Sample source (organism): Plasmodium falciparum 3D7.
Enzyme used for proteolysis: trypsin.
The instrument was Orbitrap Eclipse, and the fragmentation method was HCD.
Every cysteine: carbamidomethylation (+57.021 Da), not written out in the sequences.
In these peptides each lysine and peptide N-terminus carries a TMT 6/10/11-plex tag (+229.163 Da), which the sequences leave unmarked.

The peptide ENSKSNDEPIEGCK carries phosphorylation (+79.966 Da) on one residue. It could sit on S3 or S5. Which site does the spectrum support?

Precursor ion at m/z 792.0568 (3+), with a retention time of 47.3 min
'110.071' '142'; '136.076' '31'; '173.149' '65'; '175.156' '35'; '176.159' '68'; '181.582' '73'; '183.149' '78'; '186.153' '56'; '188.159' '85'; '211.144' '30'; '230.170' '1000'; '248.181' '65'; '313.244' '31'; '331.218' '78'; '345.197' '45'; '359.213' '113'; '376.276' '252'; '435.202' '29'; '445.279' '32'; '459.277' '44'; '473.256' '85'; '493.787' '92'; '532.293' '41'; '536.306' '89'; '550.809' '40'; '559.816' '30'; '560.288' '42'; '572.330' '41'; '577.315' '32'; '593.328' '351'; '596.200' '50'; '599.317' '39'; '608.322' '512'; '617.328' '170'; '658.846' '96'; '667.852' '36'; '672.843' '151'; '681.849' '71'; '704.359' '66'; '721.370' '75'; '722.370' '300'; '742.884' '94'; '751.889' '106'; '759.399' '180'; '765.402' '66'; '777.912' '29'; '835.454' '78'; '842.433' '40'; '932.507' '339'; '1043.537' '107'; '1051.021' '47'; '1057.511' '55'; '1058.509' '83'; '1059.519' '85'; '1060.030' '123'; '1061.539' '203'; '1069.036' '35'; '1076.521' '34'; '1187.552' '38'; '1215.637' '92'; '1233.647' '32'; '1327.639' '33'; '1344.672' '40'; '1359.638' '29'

Fits S5, not S3: b4++ at 459.277 and b3+ at 560.288. Site = S5; peptide = ENSKS(ph)NDEPIEGCK.

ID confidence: confident, 99%
Peaks accounted for: 183.149 is internal PI-CO, 211.144 is internal PI, 230.170 is cleaved tag, 331.218 is a1+, 359.213 is b1+, 376.276 is y1+, 459.277 is b4++, 473.256 is b2+, 493.787 is b5-H3PO4++, 532.293 is a3+, 536.306 is y2+, 550.809 is b6-H3PO4++, 560.288 is b3+, 593.328 is y3+, 608.322 is b7-H3PO4++, 672.843 is b8-H3PO4++, 704.359 is y4-H2O+, 721.370 is b9-H3PO4++, 722.370 is y4+, 759.399 is precursor-H3PO4+++, 777.912 is b10-H3PO4++, 835.454 is y5+, 842.433 is b11-H3PO4++, 932.507 is y6+, 1043.537 is y7-H2O+, 1215.637 is b7-H3PO4+, 1344.672 is b8-H3PO4+, 1359.638 is y10-H3PO4+